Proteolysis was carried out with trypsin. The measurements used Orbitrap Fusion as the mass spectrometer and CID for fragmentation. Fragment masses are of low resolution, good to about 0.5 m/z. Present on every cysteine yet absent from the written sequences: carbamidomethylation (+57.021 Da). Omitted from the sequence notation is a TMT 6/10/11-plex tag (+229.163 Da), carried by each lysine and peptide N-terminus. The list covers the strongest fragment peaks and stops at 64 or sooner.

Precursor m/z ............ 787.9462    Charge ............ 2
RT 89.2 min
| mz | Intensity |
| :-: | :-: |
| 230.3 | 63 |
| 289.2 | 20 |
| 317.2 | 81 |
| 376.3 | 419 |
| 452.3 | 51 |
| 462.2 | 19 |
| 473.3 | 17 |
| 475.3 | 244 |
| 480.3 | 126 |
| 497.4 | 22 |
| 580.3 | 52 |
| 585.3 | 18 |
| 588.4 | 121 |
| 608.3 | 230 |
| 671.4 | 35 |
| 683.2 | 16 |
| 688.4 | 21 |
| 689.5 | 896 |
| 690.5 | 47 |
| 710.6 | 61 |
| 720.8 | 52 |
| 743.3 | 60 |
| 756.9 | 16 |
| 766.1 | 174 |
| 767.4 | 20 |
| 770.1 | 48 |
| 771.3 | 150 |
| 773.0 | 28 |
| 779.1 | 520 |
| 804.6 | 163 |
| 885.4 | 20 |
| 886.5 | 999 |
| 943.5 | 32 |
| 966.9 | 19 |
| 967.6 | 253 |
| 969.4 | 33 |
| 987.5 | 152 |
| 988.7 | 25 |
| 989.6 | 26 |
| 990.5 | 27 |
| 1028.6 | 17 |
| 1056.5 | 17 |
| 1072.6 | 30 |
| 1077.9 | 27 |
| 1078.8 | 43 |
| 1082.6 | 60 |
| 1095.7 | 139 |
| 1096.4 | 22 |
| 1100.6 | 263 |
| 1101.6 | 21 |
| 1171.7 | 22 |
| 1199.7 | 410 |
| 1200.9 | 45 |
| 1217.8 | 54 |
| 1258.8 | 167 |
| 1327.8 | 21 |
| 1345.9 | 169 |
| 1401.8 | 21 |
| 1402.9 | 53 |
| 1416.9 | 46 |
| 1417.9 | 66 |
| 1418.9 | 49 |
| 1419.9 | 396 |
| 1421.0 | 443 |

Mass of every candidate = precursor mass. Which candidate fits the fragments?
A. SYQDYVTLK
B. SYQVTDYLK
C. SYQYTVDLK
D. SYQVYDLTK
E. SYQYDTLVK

SYQYDTLVK (E). b and y ion matches: 10 for A, 9 for B, 10 for C, 8 for D and 16 for E.

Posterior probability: 99%
Fragment matches:
376.3,y1
475.3,y2
588.4,y3
689.5,y4
804.6,y5
967.6,y6
1095.7,y7
1258.8,y8
317.2,b1
480.3,b2
608.3,b3
771.3,b4
886.5,b5
987.5,b6
1100.6,b7
1199.7,b8
671.4,y4-H2O
462.2,b2-H2O
969.4,b6-H2O
1082.6,b7-H2O
289.2,a1
452.3,a2
580.3,a3
1072.6,a7
1171.7,a8
779.1,precursor-H2O++
690.5,y4 M+1
988.7,b6 M+1
1101.6,b7 M+1
1200.9,b8 M+1